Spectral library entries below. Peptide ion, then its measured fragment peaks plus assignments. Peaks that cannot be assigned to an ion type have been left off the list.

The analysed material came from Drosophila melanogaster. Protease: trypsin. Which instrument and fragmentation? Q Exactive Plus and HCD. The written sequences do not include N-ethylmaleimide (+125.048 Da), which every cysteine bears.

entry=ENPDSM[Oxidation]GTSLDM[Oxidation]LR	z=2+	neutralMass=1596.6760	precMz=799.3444
mz | I(rel) | label
----- | ----- | -----
175.119 | 11 | y1+
185.092 | 3 | int(PD-CO)
213.087 | 15 | int(PD)
226.082 | 9 | b2-H2O+
227.067 | 2 | b2-NH3+
244.093 | 9 | b2+
282.108 | 3 | int(PDS-H2O)
288.203 | 3 | y2+
300.119 | 7 | int(PDS)
435.238 | 5 | y3+
438.164 | 3 | b4-H2O+
447.155 | 4 | int(PDSM[Oxidation])
486.267 | 3 | y4-CH4SO+
525.196 | 4 | b5-H2O+
550.266 | 10 | y4+
645.803 | 31 | y12-CH4SO++
663.352 | 6 | y5+
668.797 | 25 | y12-H2O++
677.803 | 100 | y12++
686.386 | 3 | y6-CH4SO+
734.824 | 2 | y13++
750.385 | 11 | y6+
844.452 | 6 | y8-CH4SO+
851.427 | 6 | y7+
908.451 | 25 | y8+
991.486 | 3 | y9-CH4SO+
1055.489 | 8 | y9+
1078.523 | 6 | y10-CH4SO+
1142.515 | 13 | y10+
1257.545 | 4 | y11+
1290.596 | 5 | y12-CH4SO+
1354.605 | 4 | y12+
$$$$
Confidence: very high, 99%

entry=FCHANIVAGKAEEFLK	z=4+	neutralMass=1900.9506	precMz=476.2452
mz | I(rel) | label
----- | ----- | -----
143.118 | 8 | int(VA-CO)
147.113 | 30 | y1+
171.113 | 3 | int(VA)
186.124 | 20 | int(GK)
201.087 | 6 | int(AE)
209.104 | 4 | int(HA)
257.161 | 5 | int(AGK)
260.197 | 9 | y2+
323.146 | 7 | int(HAN)
328.198 | 6 | int(AGKA)
341.126 | 4 | b5-NH3++
349.639 | 15 | b5++
366.123 | 10 | int(CH)
407.265 | 8 | y3+
432.745 | 18 | y7++
436.230 | 5 | int(HANI)
461.256 | 32 | y8++
496.774 | 100 | y9++
509.616 | 5 | y14+++
513.192 | 17 | b3+
536.307 | 10 | y4+
546.308 | 25 | y10++
551.203 | 7 | int(CHAN)
584.229 | 14 | b4+
585.636 | 7 | y15+++
665.350 | 17 | y5+
670.277 | 6 | a5+
681.244 | 5 | b5-NH3+
698.271 | 54 | b5+
736.387 | 55 | y6+
783.359 | 11 | a6+
794.333 | 5 | b6-NH3+
811.356 | 39 | b6+
864.480 | 4 | y7+
921.503 | 12 | y8+
992.539 | 7 | y9+
$$$$
Confidence: very high, 99%